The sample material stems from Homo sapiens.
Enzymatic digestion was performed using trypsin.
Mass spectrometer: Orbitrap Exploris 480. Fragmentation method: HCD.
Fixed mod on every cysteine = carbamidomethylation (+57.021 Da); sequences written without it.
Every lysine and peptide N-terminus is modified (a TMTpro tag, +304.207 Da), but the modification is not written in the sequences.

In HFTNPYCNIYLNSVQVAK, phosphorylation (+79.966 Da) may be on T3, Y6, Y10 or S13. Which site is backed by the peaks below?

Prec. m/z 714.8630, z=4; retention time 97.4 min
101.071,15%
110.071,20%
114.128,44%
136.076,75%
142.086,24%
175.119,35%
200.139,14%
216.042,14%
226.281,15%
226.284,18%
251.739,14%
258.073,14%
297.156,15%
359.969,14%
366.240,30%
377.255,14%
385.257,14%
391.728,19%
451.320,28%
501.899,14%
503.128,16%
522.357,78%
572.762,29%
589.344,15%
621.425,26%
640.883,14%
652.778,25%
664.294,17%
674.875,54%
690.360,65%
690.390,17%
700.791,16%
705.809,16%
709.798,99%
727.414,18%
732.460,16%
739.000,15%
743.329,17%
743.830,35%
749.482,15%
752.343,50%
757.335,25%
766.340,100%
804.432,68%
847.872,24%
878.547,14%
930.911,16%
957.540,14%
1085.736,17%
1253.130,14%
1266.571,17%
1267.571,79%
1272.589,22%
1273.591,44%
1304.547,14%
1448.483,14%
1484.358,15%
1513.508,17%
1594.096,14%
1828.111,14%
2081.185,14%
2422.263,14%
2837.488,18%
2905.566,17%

On the basis of b3 at 690.390 and b4 at 804.432, the site that fits is Y6, not T3. Putting the modification on Y6 matches b6(2+) at 572.762, b8(2+) at 709.798 and b9(2+) at 766.340; putting it on Y10 does not. Agreement with b6(2+) at 572.762, b8(2+) at 709.798 and b9(2+) at 766.340 is found for Y6 but not for S13. HFTNPY(ph)CNIYLNSVQVAK, with Y6 as the site.

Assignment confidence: almost certain, 99%
Peaks accounted for:
- imm(Q), 101.071
- imm(H), 110.071
- imm(Y), 136.076
- imm(Y(ph)), 216.042
- y1, 451.320
- y2, 522.357
- b6(2+), 572.762
- b2, 589.344
- y3, 621.425
- b7(2+), 652.778
- b3, 690.390
- b8-H2O(2+), 700.791
- b8(2+), 709.798
- y4-NH3, 732.460
- y4, 749.482
- b9-H2O(2+), 757.335
- b9(2+), 766.340
- b4, 804.432
- b10(2+), 847.872
- b7, 1304.547